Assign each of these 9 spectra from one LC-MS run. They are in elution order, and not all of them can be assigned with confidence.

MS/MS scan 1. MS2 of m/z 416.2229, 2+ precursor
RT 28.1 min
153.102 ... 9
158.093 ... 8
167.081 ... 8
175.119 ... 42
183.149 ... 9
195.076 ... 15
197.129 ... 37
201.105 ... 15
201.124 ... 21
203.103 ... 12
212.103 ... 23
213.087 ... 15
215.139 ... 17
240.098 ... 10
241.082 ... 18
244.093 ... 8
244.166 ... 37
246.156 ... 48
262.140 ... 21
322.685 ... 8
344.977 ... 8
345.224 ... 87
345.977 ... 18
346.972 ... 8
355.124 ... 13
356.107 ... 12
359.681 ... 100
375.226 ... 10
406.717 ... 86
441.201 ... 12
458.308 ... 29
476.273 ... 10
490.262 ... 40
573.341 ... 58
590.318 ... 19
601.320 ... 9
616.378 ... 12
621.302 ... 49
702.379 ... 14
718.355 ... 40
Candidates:
#1 LPMSQAGK (prob. 0.70)
Identified fragments: 183.149 a2 | 359.681 y7++ | 490.262 y5 | 621.302 y6 | 718.355 y7

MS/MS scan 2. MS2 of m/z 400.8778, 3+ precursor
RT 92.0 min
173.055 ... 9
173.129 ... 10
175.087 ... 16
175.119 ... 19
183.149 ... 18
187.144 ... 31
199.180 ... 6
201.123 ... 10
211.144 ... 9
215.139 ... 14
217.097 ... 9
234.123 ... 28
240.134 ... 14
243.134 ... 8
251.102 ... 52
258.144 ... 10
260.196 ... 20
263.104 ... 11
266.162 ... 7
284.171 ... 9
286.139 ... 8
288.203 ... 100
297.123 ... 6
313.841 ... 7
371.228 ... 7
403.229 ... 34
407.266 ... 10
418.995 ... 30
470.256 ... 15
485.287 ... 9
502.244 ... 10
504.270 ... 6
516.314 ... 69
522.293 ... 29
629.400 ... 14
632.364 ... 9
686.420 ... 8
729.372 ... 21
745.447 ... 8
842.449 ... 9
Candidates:
#1 NFPLNLSMHK (prob. 0.90)
Theoretical neutral mass: 1199.6121 Da; Cleavage: one end was not made by the enzyme
Identified fragments: 234.123 a2 | 266.162 y2-H2O | 284.171 y2 | 313.841 y8+++ | 470.256 y8++ | 502.244 y4 | 729.372 y6 | 842.449 y7

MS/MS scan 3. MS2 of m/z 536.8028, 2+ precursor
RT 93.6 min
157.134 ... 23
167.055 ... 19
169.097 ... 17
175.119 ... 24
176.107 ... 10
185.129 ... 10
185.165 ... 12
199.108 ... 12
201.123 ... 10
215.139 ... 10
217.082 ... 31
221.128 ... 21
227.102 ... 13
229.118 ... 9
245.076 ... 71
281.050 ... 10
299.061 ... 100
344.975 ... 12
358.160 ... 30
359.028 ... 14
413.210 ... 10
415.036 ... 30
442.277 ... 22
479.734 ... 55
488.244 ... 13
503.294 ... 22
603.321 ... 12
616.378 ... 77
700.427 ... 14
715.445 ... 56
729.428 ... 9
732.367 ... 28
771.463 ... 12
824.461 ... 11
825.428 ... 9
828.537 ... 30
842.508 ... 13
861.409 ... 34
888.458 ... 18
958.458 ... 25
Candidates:
#1 DELVINTIR (prob. 0.99)
Theoretical neutral mass: 1071.5924 Da; Cleavage: one end was not made by the enzyme
Identified fragments: 175.119 y1 | 217.082 a2 | 245.076 b2 | 358.160 b3 | 503.294 y4 | 616.378 y5 | 715.445 y6 | 828.537 y7

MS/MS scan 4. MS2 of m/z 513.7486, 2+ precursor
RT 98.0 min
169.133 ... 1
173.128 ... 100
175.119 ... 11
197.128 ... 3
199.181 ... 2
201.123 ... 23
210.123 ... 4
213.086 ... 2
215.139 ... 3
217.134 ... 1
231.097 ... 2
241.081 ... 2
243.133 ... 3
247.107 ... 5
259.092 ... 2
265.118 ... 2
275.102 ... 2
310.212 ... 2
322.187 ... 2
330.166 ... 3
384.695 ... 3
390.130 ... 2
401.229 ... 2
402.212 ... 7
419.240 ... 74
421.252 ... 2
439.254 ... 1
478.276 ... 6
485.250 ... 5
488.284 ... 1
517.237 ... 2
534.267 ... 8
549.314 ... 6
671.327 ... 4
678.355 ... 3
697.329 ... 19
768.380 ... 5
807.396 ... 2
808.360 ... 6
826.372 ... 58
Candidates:
#1 SIEYDPFR (prob. 0.99)
Theoretical neutral mass: 1025.4818 Da; Cleavage: one end was not made by the enzyme
Identified fragments: 173.128 a2 | 175.119 y1 | 201.123 b2 | 213.086 DP internal | 215.139 IE-CO internal | 243.133 IE internal | 322.187 y2 | 330.166 b3 | 401.229 y3-H2O | 402.212 y3-NH3 | 419.240 y3 | 517.237 y4-NH3 | 534.267 y4 | 697.329 y5 | 808.360 y6-H2O | 826.372 y6

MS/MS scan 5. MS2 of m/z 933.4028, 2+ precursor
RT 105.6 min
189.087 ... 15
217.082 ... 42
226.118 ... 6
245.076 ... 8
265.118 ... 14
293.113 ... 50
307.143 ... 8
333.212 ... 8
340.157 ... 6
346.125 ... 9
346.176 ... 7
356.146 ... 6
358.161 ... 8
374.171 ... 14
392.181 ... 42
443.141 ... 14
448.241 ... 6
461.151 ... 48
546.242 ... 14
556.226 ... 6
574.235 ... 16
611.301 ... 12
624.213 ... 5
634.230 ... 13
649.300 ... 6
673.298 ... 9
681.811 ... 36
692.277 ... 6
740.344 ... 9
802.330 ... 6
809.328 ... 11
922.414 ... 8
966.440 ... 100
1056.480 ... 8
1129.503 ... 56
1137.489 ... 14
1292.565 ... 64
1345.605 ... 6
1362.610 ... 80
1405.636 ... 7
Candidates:
#1 SEEDIYYPEEYDSVK (prob. 0.99)
Theoretical neutral mass: 1864.7891 Da; Cleavage: one end was not made by the enzyme
Identified fragments: 189.087 a2 | 217.082 b2 | 245.076 ED internal | 265.118 EY-CO internal | 293.113 EY internal | 333.212 y3 | 346.125 b3 | 356.146 PEE internal | 358.161 EDI internal | 392.181 DIY internal | 443.141 b4-H2O | 448.241 y4 | 461.151 b4 | 546.242 a5 | 556.226 b5-H2O | 574.235 b5 | 611.301 y5 | 634.230 PEEYD internal | 740.344 y6 | 966.440 y8 | 1129.503 y9 | 1292.565 y10

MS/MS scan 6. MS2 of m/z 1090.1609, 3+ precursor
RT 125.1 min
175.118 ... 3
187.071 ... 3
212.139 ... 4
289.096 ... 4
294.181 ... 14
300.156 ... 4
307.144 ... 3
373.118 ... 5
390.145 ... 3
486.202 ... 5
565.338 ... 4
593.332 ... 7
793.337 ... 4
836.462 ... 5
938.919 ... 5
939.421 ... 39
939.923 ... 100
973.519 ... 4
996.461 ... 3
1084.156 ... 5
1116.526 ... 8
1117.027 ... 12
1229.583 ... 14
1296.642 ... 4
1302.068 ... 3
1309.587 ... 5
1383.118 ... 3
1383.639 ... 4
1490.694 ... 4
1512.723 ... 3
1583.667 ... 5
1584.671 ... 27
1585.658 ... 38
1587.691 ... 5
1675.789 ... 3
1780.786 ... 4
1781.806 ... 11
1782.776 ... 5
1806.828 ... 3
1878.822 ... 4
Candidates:
#1 QC(cam)TLFC(cam)PEPNTLMYTDEGHHAYVNTLR with an M+1 precursor (prob. 0.99)
Theoretical neutral mass: 3266.4583 Da
Identified fragments: 175.118 y1 | 289.096 b2 | 373.118 b3-NH3 | 390.145 b3 | 486.202 b4-NH3 | 836.462 y7 | 973.519 y8 | 1084.156 p-NH3+++ | 1116.526 y19++ | 1117.027 y19++ M+1 | 1229.583 y21++ | 1296.642 y11 | 1309.587 y22++ | 1383.118 b23++ | 1512.723 y13 | 1675.789 y14 | 1806.828 y15

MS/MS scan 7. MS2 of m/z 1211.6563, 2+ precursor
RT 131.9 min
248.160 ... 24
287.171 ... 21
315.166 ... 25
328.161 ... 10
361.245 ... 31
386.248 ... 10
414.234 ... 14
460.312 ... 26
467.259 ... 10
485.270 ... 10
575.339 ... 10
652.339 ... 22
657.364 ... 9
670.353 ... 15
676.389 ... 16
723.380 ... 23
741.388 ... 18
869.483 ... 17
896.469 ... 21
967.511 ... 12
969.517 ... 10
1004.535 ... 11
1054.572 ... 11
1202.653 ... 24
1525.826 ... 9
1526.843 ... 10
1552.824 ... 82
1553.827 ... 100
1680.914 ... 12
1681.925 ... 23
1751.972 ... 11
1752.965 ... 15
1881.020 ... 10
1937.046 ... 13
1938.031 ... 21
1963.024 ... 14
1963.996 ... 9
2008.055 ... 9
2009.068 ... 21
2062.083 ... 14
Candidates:
#1 GTGVVAGGAAKPVFELAGYTDVLTK with an M+1 precursor (prob. 0.99)
Theoretical neutral mass: 2420.2951 Da
Identified fragments: 248.160 y2 | 287.171 a4 | 315.166 b4 | 361.245 y3 | 414.234 b5 | 460.312 y4 | 467.259 b6-H2O | 485.270 b6 | 575.339 y5 | 652.339 b9-H2O | 657.364 PVFELA internal | 670.353 b9 | 676.389 y6 | 723.380 b10-H2O | 741.388 b10 | 869.483 b11 | 896.469 y8 | 967.511 y9 | 1004.535 y20++ | 1202.653 p-NH3++ | 1525.826 b17 | 1552.824 y14 | 1553.827 y14 M+1 | 1680.914 y15 | 1681.925 y15 M+1 | 1751.972 y16 | 1752.965 y16 M+1 | 1937.046 y19 | 2008.055 y20 | 2009.068 y20 M+1

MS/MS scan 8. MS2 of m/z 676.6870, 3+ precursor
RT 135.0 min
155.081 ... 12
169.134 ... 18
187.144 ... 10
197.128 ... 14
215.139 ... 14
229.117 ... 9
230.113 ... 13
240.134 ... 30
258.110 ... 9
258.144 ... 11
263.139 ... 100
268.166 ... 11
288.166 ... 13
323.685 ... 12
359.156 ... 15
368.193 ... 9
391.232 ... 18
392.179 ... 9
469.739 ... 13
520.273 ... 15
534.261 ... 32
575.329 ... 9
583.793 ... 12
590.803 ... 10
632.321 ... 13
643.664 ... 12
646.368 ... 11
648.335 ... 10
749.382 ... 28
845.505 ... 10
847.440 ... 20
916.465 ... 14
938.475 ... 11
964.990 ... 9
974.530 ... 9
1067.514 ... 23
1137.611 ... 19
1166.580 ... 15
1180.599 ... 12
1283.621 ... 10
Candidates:
#1 VPGLVAHAYEELTQEKPF (prob. 0.99)
Theoretical neutral mass: 2027.0364 Da; Cleavage: one end was not made by the enzyme
Identified fragments: 155.081 PG internal | 169.134 a2 | 187.144 LT-CO internal | 197.128 b2 | 215.139 LT internal | 230.113 TQ internal | 240.134 EK-H2O internal | 258.110 QE internal | 258.144 EK internal | 263.139 y2 | 268.166 PGL internal | 359.156 TQE internal | 391.232 y3 | 520.273 y4 | 575.329 PGLVAH internal | 583.793 b11++ | 643.664 y17+++ | 648.335 y5 | 749.382 y6 | 916.465 y16++ | 964.990 y17++ | 1166.580 b11 | 1283.621 y10

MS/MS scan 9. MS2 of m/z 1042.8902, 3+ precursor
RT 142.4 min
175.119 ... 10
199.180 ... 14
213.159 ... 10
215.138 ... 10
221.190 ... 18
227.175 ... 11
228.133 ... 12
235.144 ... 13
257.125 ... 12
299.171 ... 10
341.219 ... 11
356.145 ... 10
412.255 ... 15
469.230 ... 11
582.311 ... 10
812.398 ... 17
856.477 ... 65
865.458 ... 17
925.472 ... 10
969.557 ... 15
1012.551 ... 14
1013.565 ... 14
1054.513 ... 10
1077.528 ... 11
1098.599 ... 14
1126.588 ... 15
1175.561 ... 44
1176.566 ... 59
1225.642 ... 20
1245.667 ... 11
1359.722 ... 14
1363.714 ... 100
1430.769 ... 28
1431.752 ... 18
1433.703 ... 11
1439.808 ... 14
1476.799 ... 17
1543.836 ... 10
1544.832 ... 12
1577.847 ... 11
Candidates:
#1 LLNALEELDDVQQVIANFEIPEEILQK with an M+3 precursor (prob. 0.90)
Theoretical neutral mass: 3122.6387 Da
Identified fragments: 199.180 a2 | 227.175 b2 | 299.171 LNA internal | 341.219 b3 | 356.145 PEE internal | 412.255 b4 | 469.230 EIPE internal | 582.311 PEEIL internal | 856.477 y7 | 969.557 y8 | 1098.599 y9 | 1225.642 b11 | 1245.667 y10 | 1359.722 y11 | 1430.769 y12 | 1543.836 y13 | 1544.832 y13 M+1

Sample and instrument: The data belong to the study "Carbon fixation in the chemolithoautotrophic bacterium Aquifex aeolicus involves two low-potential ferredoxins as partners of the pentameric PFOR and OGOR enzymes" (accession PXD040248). The analysed material came from Aquifex aeolicus. The sample: strain: VF5; material: cells; medium: SME mineral medium with thiosulfate under H2/CO2; time: late exponential phase; extract: total protein extract (5% SDS), S-Trap digestion. The enzyme used for digestion was trypsin. The measurements used Q Exactive as the mass spectrometer and HCD for fragmentation.